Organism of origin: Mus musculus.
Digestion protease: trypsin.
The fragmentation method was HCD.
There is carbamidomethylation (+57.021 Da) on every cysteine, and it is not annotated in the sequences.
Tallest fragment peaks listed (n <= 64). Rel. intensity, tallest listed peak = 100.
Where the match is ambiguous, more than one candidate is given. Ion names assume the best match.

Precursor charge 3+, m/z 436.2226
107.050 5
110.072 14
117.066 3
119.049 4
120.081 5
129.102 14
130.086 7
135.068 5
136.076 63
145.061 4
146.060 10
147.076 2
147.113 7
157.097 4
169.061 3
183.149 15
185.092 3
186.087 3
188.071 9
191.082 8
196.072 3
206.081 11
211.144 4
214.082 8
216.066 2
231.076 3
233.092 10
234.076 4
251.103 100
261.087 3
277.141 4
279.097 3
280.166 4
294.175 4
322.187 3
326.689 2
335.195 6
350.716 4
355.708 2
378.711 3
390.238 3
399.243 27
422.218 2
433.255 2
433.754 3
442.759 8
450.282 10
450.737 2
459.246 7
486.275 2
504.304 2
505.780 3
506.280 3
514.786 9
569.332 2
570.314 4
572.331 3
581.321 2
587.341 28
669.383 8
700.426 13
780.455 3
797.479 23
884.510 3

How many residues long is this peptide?
Its length is 11 residues.

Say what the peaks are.
a2 = 251.10 | imm. Y = 136.08 | y4 = 587.34 | y6++ = 399.24 | y6 = 797.48 | int PL-CO = 183.15 | imm. H = 110.07 | y1-H2O = 129.10 | y5 = 700.43 | y3 = 450.28 | y9++ = 514.79 | y7++ = 442.76 | y1 = 147.11 | y1-NH3 = 130.09 | imm. F = 120.08 | y5++ = 350.72 | int GS = 145.06 | y4++ = 294.18 | y4-NH3 = 570.31 | int SP-CO = 157.10 | int PL = 211.14 | y7-H2O++ = 433.75 | int SP = 185.09 | b2 = 279.10 | y7 = 884.51 | y9-H2O++ isotope = 506.28 | b2-H2O = 261.09 | y9-H2O++ = 505.78 | int GS-CO = 117.07 | y6-NH3 = 780.46 | y4-H2O = 569.33 | y8++ = 486.28 | int PLHR = 504.30 | y3-NH3 = 433.26

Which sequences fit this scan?
1. DYGSSPLHRFK, 99%

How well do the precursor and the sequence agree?
Computed m/z 436.2228, giving -0.5 ppm error.